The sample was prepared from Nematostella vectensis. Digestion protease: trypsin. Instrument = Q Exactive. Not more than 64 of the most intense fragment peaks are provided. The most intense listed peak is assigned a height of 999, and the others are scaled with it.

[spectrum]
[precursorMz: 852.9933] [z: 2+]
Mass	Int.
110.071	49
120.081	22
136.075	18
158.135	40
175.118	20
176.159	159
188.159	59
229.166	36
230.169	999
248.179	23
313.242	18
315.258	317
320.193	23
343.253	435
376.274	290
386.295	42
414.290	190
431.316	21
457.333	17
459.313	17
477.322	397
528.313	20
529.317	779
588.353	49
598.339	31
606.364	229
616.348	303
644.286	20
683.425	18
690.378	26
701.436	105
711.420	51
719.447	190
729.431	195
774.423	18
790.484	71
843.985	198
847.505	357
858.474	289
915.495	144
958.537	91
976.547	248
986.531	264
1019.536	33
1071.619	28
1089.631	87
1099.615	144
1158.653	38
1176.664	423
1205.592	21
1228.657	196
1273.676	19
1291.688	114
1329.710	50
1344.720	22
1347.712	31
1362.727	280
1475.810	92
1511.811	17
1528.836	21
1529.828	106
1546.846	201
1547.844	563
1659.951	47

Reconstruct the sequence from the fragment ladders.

The precursor ion (m/z 852.9933, charge 2+) has a neutral mass of 1703.972 Da.

y ions read from the C-terminal end; the starting point is water plus a proton (19.018):
y1 376.274: +357.256 = K(+229.16)
y2 477.322: +101.048 = T
y3 606.364: +129.042 = E
y4 719.447: +113.083 = L/I
y5 790.484: +71.037 = A
y6 847.505: +57.021 = G
y7 976.547: +129.042 = E
y8 1089.631: +113.084 = L/I
y9 1176.664: +87.033 = S
y10 1291.688: +115.024 = D
y11 1362.727: +71.039 = A
From the end of the y ladder to the whole peptide (MH+): 342.25 = L/I with the terminal +229.16

b ions read from the N-terminal end; the starting point is a proton (1.007):
b1 343.253: +342.246 = L/I with the terminal +229.16
b2 414.290: +71.037 = A
b3 529.317: +115.027 = D
b4 616.348: +87.031 = S
b5 729.431: +113.083 = L/I
b6 858.474: +129.043 = E
b7 915.495: +57.021 = G
b8 986.531: +71.036 = A
b9 1099.615: +113.084 = L/I
b10 1228.657: +129.042 = E
b11 1329.710: +101.053 = T
Subtract the last b ion from the whole peptide (MH+, less water): 357.26 = K(+229.16)

(+229.16)-IADSIEGALETK(+229.16) is the matched peptide, and its calculated mass is 1703.971 Da. The mass differences alone cannot distinguish L from I.

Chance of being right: 0.99
Interpreted peaks: 376.27: y1, 477.32: y2, 606.36: y3, 719.45: y4, 790.48: y5, 847.51: y6, 976.55: y7, 1089.63: y8, 1176.66: y9, 1291.69: y10, 1362.73: y11, 343.25: b1, 414.29: b2, 529.32: b3, 616.35: b4, 729.43: b5, 858.47: b6, 915.50: b7, 986.53: b8, 1099.62: b9, 1228.66: b10, 1329.71: b11, 459.31: y2-H2O, 588.35: y3-H2O, 701.44: y4-H2O, 958.54: y7-H2O, 1071.62: y8-H2O, 1158.65: y9-H2O, 1273.68: y10-H2O, 1344.72: y11-H2O, 598.34: b4-H2O, 711.42: b5-H2O, 315.26: a1, 386.30: a2, 843.99: precursor-H2O 2+, 230.17: tag ion